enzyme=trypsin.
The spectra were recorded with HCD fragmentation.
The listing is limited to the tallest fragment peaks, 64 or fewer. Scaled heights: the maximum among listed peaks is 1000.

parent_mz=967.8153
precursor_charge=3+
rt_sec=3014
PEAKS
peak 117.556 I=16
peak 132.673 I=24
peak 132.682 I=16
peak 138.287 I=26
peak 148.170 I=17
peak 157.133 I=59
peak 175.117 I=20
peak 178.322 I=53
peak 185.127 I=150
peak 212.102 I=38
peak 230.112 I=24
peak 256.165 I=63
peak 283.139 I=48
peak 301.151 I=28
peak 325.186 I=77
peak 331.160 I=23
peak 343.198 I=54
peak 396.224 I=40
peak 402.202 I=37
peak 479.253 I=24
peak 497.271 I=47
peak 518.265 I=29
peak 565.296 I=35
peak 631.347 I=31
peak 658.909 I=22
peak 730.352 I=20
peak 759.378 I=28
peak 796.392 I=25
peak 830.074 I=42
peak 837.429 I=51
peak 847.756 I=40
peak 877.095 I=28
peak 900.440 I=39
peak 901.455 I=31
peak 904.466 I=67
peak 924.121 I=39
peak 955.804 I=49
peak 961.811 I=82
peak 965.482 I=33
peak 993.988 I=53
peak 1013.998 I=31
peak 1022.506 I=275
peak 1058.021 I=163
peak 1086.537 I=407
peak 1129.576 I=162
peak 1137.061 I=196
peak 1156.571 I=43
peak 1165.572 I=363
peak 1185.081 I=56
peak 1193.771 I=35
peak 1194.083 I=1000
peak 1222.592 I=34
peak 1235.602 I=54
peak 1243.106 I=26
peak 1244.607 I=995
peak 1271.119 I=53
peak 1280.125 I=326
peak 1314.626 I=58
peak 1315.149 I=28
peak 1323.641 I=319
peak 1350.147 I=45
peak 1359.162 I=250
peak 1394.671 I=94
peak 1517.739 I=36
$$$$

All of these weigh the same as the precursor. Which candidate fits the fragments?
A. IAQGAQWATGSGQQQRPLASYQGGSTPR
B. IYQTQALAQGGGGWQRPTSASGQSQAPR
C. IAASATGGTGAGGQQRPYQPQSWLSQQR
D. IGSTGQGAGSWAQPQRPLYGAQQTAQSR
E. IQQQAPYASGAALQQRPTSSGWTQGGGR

C, namely IAASATGGTGAGGQQRPYQPQSWLSQQR. The b and y ions that match come to 4 for A, 4 for B, 26 for C, 2 for D and 3 for E.

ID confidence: firm
Assigned peaks: a_2 = 157.133, y_1 = 175.117, b_2 = 185.127, internal-AAS-H2O = 212.102, internal-AAS = 230.112, b_3 = 256.165, internal-AASA = 301.151, b_4-H2O = 325.186, internal-ASAT = 331.160, b_4 = 343.198, b_5-H2O = 396.224, b_6-H2O = 497.271, y_4 = 518.265, y_9^2 = 565.296, y_5 = 631.347, y_12^2 = 759.378, y_13^2 = 837.429, y_14^2 = 901.455, y_7 = 904.466, prec-H2O^3 = 961.811, y_15^2 = 965.482, y_16^2 = 993.988, y_17-NH3^2 = 1013.998, y_17^2 = 1022.506, y_18^2 = 1058.021, y_19^2 = 1086.537, y_9 = 1129.576, y_20^2 = 1137.061, y_21-H2O^2 = 1156.571, y_21^2 = 1165.572, y_22-H2O^2 = 1185.081, y_22^2 = 1194.083, y_23-H2O^2 = 1235.602, y_23^2 = 1244.607, y_24-H2O^2 = 1271.119, y_24^2 = 1280.125, y_25-H2O^2 = 1314.626, y_25^2 = 1323.641, y_26-H2O^2 = 1350.147, y_26^2 = 1359.162, y_27^2 = 1394.671, y_12 = 1517.739